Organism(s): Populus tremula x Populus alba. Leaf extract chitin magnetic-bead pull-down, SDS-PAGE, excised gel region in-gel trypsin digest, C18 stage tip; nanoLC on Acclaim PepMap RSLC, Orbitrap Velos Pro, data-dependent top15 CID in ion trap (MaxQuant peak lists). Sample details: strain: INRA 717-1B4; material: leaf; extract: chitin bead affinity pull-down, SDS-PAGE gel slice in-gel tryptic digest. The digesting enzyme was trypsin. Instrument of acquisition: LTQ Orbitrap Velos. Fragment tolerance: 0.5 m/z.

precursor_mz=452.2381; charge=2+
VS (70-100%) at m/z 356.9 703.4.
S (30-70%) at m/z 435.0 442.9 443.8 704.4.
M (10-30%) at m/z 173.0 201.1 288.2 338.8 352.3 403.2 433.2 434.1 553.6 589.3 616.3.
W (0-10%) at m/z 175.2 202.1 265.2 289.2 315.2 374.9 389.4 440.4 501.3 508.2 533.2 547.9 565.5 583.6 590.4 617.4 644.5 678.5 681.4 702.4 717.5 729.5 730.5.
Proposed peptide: SLNWDIR 98%
Calculated mass: 902.4610 Da
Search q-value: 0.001
Residues whose order the peaks leave open: S1-L2
Annotation: 173.0: a2; 175.2: y1; 201.1: b2; 288.2: y2; 315.2: b3; 352.3: y5^2; 403.2: y3; 442.9: precursor-H2O^2; 501.3: b4; 589.3: y4; 590.4: y4 iso1; 616.3: b5; 617.4: b5 iso1; 703.4: y5; 704.4: y5 iso1; 729.5: b6